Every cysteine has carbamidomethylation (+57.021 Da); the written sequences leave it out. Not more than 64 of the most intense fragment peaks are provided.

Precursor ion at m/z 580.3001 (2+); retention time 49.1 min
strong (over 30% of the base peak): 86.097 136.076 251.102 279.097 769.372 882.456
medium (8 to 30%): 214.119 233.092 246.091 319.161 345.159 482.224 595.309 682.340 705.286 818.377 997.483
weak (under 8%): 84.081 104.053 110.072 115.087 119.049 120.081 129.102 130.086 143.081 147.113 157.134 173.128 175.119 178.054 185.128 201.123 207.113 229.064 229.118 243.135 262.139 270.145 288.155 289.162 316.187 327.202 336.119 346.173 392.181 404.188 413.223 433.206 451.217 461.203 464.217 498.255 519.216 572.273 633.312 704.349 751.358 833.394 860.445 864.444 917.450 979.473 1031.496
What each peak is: 86.097 [imm. L/I] | 115.087 [a1] | 143.081 [b1] | 175.119 [y1] | 214.119 [b2] | 327.202 [b3] | 633.312 [y5] | 704.349 [y6] | 833.394 [y7]
What it could be:
- [Carbamyl]-VALEACVQAR [about even, 40%]
- anything else [about even, 60%]

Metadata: Organism of origin: Synechocystis sp. PCC 6803 substr. GT-S. Sample conditions: treatment: BS3 chemical cross-linking. Proteins were subjected to digestion with trypsin. Measured on Q Exactive HF.